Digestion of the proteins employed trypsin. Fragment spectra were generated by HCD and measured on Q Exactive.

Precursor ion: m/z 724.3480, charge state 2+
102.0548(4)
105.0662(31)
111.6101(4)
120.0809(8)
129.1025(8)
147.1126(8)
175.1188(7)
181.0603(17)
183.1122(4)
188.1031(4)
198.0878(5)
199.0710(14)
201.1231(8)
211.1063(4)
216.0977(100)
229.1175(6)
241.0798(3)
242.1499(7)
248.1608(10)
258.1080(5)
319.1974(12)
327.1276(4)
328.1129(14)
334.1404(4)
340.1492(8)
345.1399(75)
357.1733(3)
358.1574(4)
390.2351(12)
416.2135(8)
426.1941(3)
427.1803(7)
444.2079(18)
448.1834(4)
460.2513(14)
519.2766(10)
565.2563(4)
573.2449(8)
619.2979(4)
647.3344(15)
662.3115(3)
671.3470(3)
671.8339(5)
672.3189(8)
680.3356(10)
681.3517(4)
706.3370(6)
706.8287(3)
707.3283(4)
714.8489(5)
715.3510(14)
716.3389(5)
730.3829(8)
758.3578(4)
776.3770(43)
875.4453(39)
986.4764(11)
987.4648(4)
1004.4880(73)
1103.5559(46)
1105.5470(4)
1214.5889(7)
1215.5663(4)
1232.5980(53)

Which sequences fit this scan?
1. SQEVEVEQEAATK (99%)

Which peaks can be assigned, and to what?
216.0977 b(2), 345.1399 b(3), 1004.4880 y(9), 1232.5980 y(11), 1103.5559 y(10), 776.3770 y(7), 875.4453 y(8), 444.2079 b(4), 647.3344 y(6), 199.0710 b(2)-NH3, 328.1129 b(3)-NH3, 319.1974 y(3), 390.2351 y(4), 986.4764 y(9)-H2O, 519.2766 y(5), 248.1608 y(2), 573.2449 b(5), 672.3189 b(6), 129.1025 y(1)-H2O, 416.2135 a(4), 147.1126 y(1), 340.1492 EVE-H2O internal, 201.1231 EV-CO internal, 1214.5889 y(11)-H2O, 427.1803 b(4)-NH3, 229.1175 EV internal, 198.0878 b(2)-H2O, 258.1080 QE internal, 188.1031 a(2), 987.4648 y(9)-NH3, 358.1574 EVE internal, 327.1276 b(3)-H2O, 1215.5663 y(11)-NH3, 211.1063 EV-H2O internal, 102.0548 imm E, 426.1941 b(4)-H2O, 357.1733 QEV internal

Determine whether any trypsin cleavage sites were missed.
Missed sites: 0.

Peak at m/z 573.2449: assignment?
m/z 573.2449 is labelled b(5), which refers to the first 5 residues (SQEVE), charge 1+.

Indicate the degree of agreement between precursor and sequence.
We calculate m/z 724.3492, so the error is -1.6 ppm.

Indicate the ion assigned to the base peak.
The identity of the m/z 216.0977 peak is b(2): the first 2 residues (SQ), charge 1+.